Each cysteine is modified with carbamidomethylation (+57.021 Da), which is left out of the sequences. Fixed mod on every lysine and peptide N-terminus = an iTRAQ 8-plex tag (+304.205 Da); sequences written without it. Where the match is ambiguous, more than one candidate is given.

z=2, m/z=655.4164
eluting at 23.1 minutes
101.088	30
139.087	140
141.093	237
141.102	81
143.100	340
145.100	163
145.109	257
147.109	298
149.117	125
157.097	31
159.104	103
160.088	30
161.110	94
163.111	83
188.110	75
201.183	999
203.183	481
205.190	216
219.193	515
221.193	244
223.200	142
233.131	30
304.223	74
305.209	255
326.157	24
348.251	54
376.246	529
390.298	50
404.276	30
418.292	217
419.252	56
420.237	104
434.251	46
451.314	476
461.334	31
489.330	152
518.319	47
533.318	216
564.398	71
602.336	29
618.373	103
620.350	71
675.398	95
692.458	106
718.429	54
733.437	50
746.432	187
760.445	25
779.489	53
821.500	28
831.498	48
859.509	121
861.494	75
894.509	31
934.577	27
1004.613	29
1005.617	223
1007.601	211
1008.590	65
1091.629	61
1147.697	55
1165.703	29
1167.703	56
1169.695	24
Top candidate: ALEGALK
Posterior probability: 0.60
Also possible: ALEGAIK (confidence 0.40)
Observed mass: 1308.818 Da
Fragment ions (first sequence):
ion	m/z
intact tag	305.21
a1	348.25
b1	376.25
y1	451.31
a2	461.33
b2	489.33
y2	564.40
b3	618.37
b4	675.40
y4	692.46
b5	746.43
y5	821.50
b6	859.51
y6	934.58

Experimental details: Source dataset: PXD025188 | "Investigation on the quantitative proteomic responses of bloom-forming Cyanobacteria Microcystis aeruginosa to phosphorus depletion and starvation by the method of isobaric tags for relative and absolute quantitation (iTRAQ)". Sample species: Microcystis aeruginosa. Conditions of this sample: strain: FACHB-905; material: cells; medium: BG-11 with varied phosphorus; time: 7 days; mixed conditions: phosphorus 5.4 mg/L (2 replicates), 0.054 mg/L (3 replicates), 0 mg/L (3 replicates); fraction: SCX fraction 8. Proteolysis was carried out with trypsin. Instrument: Q Exactive HF, HCD.